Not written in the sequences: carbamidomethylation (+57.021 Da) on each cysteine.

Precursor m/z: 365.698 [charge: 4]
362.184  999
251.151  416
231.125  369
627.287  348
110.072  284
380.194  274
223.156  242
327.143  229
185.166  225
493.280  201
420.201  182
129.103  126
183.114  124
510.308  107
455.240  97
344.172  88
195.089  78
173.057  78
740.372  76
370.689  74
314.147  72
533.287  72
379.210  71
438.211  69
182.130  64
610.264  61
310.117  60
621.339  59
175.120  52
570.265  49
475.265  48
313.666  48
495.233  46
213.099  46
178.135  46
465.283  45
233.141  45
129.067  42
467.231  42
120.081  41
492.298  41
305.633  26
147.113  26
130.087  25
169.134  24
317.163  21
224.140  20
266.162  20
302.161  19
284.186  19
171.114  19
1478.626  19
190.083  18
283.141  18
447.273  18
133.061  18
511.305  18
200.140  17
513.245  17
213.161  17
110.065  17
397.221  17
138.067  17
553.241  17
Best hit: HIEIQVLGDKHGN [secure, 99%]
Elemental formula: C63H102N20O20; Matched intensity: 69%; Bonds covered: 11 of 12; Protein match: Propionyl-CoA carboxylase alpha chain, mitochondrial (PCCA, P05165); Organism: Homo sapiens; Order not shown by the fragments: H1-I2
Interpreted peaks:
110.072,immonium H
133.061,y1+
171.114,int. LG
173.057,y2-NH3+
185.166,int. VL-CO
190.083,y2+
195.089,int. HG
213.161,int. VL
223.156,a2+
233.141,b2-H2O+
251.151,b2+
266.162,int. KH
305.633,y6-NH3++
310.117,y3-NH3+
314.147,y6++
327.143,y3+
362.184,b3-H2O+
370.689,y7++
380.194,b3+
438.211,y4-NH3+
455.240,y4+
465.283,a4+
475.265,b4-H2O+
493.280,b4+
553.241,y5-NH3+
570.265,y5+
610.264,y6-NH3+
621.339,b5+
627.287,y6+
740.372,y7+

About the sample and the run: Species of origin: Homo sapiens. Tandem mass spectra were obtained by HCD.